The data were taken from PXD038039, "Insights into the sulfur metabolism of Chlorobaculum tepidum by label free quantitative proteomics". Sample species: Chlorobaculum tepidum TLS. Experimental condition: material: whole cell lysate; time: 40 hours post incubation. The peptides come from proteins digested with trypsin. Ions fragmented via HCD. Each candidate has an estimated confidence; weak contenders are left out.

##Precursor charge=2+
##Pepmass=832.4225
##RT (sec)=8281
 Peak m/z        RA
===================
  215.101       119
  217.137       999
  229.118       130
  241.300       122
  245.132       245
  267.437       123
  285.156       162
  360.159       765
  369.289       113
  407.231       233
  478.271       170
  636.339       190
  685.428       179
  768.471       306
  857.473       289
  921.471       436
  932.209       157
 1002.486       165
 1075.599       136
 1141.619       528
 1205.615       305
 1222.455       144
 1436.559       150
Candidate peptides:
1. MIDVGGGIGDISAAM(ox)LK (prob. 90%)
Theoretical neutral mass: 1662.8321 Da
Precursor error: -1.0 ppm
Intensity explained: 77%
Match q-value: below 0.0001
Protein: Bacteriochlorophyllide d C-20 methyltransferase (bchU, Q8KGE0)
What each peak is:
y3	407.23
y4	478.27
y6	636.34
y9	921.47
y13	1205.62
b2	245.13
b3	360.16
y7-CH4SO	685.43
y9-CH4SO	857.47
y13-CH4SO	1141.62
a2	217.14
internal DV	215.10
internal ID	229.12
internal GGGI	285.16